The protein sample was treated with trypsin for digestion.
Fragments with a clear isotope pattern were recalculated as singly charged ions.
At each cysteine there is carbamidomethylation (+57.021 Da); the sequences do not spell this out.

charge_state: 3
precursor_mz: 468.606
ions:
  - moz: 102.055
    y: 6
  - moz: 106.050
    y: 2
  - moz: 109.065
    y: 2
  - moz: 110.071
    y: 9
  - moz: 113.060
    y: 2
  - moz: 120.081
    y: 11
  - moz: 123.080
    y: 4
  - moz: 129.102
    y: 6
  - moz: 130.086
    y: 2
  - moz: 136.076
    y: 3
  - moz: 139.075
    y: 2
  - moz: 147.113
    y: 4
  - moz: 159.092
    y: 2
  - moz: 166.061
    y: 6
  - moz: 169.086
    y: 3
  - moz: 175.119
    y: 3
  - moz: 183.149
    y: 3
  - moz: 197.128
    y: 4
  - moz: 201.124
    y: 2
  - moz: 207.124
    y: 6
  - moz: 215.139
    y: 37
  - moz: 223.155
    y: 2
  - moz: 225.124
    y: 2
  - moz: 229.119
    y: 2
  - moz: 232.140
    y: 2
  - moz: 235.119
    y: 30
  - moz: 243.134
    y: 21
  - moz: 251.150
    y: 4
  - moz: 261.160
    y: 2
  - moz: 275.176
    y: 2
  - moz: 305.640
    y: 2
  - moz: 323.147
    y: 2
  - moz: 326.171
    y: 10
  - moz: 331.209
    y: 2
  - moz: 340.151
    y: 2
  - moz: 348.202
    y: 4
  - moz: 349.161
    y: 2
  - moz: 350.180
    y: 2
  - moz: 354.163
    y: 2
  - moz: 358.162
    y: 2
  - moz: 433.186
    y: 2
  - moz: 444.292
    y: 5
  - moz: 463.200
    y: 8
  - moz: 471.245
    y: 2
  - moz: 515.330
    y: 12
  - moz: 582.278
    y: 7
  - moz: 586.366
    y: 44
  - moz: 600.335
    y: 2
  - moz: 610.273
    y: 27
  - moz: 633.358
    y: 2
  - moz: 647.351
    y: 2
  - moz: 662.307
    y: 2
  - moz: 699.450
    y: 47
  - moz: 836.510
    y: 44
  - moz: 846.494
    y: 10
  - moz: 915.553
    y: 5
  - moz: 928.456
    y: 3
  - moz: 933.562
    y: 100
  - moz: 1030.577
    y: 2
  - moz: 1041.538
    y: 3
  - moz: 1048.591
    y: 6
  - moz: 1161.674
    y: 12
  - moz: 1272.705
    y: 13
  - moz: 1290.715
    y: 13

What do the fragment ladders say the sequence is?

The precursor has m/z 468.606 and charge 3+, which gives a neutral mass of 1402.796 Da.

For the y series, read from the C-terminus and start from water plus a proton (19.018):
y1 175.119: +156.101 = R
y2 232.140: +57.021 = G
y3 331.209: +99.069 = V
y4 444.292: +113.083 = L/I
y5 515.330: +71.038 = A
y6 586.366: +71.036 = A
y7 699.450: +113.084 = L/I
y8 836.510: +137.060 = H
y9 933.562: +97.052 = P
y10 1048.591: +115.029 = D
y11 1161.674: +113.083 = L/I
y12 1290.715: +129.041 = E
Beyond the last y ion, up to the whole peptide (MH+): 113.09 = L/I

In the b series, reading runs from the N-terminus and begins at a proton (1.007):
b2 243.134: +242.127 = a mass that would fit E + L/I, or K + N
b4 471.245: +228.111 = a mass that would fit D + L/I, or E + V, or M + P

We match the spectrum to LELDPHLAALVGR, calculated mass 1402.793 Da. These steps cannot tell L from I.

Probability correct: 99%
What each peak is: 102.055 is imm. E | 110.071 is imm. H | 175.119 is y1 | 201.124 is internal-LD-CO | 207.124 is internal-PH-CO | 215.139 is a2 | 223.155 is internal-HL-CO | 225.124 is b2-H2O | 229.119 is internal-LD | 232.140 is y2 | 235.119 is internal-PH | 243.134 is b2 | 251.150 is internal-HL | 326.171 is internal-LDP | 331.209 is y3 | 340.151 is internal-ELD-H2O | 348.202 is internal-PHL | 358.162 is internal-ELD | 444.292 is y4 | 471.245 is b4 | 515.330 is y5 | 586.366 is y6 | 699.450 is y7 | 836.510 is y8 | 933.562 is y9 | 1030.577 is y10-H2O | 1048.591 is y10 | 1161.674 is y11 | 1272.705 is y12-H2O | 1290.715 is y12